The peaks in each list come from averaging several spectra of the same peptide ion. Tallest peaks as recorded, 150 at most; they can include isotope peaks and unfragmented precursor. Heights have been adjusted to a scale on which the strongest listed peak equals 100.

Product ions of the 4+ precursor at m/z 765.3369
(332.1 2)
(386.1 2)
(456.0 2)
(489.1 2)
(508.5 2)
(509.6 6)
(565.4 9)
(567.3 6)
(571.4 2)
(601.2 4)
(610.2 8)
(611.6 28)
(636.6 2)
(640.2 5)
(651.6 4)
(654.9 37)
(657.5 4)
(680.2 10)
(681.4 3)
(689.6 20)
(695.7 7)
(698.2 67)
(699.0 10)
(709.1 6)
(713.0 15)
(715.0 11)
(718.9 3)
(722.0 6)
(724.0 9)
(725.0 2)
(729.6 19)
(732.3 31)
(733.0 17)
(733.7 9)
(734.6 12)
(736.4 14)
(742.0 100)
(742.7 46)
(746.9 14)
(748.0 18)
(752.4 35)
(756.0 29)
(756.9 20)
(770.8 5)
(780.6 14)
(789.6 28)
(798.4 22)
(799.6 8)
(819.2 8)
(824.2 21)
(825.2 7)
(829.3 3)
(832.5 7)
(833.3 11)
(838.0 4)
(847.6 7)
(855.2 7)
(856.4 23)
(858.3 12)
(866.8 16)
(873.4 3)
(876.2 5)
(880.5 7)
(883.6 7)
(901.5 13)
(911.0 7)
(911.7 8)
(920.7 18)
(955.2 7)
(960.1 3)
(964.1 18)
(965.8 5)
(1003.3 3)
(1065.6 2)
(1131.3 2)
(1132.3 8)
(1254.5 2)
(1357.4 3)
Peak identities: y5 at 571.4, y11^2 at 611.6, y12^2 +S at 654.9, y13^2 +S at 698.2, y14^2 +S at 742.0, y16^2 +DL at 856.4, y17^2 +E at 920.7, y18^2 +S at 964.1, b10 at 1132.3, b11^2 +S at 610.2, b13^2 +ED at 732.3, b15^2 +LS at 832.5, b16^2 +S at 876.2, y15^2 or b7-18 at 798.4
Match: YLEHADSNSDSEDLSSSANNDVHEPVAR
Assignment confidence: near certain, 99%
Competing matches: none close
Mods: none
Theoretical neutral mass: 3057.3184 Da
Explained intensity: 38%
Bond coverage: 9 of 27
Protein: High-affinity glucose transporter ght1 (ght1, Q9P3U6)
Position in protein: 504-531
Organism: Schizosaccharomyces pombe
Residues whose order the peaks leave open: Y1-D10, A18-H23, E24-R28

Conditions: Sample from Schizosaccharomyces pombe. Which fragmentation method? CID. Fragments were measured at unit resolution, so match them within 0.5 m/z.